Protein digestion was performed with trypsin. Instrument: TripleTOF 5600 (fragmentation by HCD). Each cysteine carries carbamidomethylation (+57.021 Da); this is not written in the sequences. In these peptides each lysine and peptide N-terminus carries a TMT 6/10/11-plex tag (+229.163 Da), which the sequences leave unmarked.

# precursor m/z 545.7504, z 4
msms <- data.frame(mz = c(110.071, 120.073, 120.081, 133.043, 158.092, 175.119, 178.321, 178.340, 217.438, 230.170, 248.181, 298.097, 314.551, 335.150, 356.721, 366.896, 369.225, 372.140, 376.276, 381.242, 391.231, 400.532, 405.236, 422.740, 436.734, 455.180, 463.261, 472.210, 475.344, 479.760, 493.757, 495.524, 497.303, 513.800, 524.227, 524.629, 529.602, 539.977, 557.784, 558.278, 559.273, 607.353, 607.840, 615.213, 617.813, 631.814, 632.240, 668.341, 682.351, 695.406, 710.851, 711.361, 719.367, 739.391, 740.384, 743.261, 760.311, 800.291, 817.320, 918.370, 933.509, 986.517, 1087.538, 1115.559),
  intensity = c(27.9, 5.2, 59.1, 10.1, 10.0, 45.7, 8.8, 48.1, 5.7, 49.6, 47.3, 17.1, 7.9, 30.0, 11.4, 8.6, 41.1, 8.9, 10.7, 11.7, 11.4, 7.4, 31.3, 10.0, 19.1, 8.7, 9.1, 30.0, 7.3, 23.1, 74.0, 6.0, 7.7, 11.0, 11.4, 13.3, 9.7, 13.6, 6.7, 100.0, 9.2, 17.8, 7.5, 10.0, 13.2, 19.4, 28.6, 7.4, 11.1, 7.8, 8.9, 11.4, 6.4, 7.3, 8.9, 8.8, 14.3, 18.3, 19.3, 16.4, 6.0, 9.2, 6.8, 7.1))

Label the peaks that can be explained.
175.119 [y1], 335.150 [y2], 472.210 [y3], 632.240 [y4], 817.320 [y6], 918.370 [y7], 356.721 [b5²⁺], 436.734 [b6²⁺], 986.517 [b7], 493.757 [b7²⁺], 1115.559 [b8], 558.278 [b8²⁺], 631.814 [b9²⁺], 710.851 [b11²⁺], 158.092 [y1-NH3], 455.180 [y3-NH3], 615.213 [y4-NH3], 372.140 [y5-NH3²⁺], 800.291 [y6-NH3], 497.303 [b3-NH3], 695.406 [b5-NH3], 298.097 [int CH], 110.071 [Imm-H], 120.081 [Imm-F], 133.043 [Imm-C(cam)], 230.170 [intact tag]

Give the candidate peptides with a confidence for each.
ARGPTCNEFTGQCHCR
Estimated confidence: 99%